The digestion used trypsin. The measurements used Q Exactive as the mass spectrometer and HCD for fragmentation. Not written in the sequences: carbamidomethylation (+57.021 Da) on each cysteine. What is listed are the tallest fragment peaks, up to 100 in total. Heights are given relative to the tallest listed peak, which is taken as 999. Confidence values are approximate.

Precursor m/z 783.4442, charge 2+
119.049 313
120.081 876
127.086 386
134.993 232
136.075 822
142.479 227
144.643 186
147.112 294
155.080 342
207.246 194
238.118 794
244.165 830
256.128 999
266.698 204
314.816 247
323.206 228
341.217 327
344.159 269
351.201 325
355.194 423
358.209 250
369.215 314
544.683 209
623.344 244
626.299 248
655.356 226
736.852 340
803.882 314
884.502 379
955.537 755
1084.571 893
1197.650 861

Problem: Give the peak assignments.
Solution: a2 127.086 | y1 147.112 | b2 155.080 | b3-H2O 238.118 | y2 244.165 | b3 256.128 | a4 341.217 | b4-H2O 351.201 | y3-H2O 355.194 | b4 369.215 | y8 884.502 | y9 955.537 | y10 1084.571 | y11 1197.650

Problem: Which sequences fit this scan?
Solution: GPTLLEALDAIVEPK [0.99]

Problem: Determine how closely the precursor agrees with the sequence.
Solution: The calculated m/z equals 783.4429; accordingly, the error equals +1.7 ppm.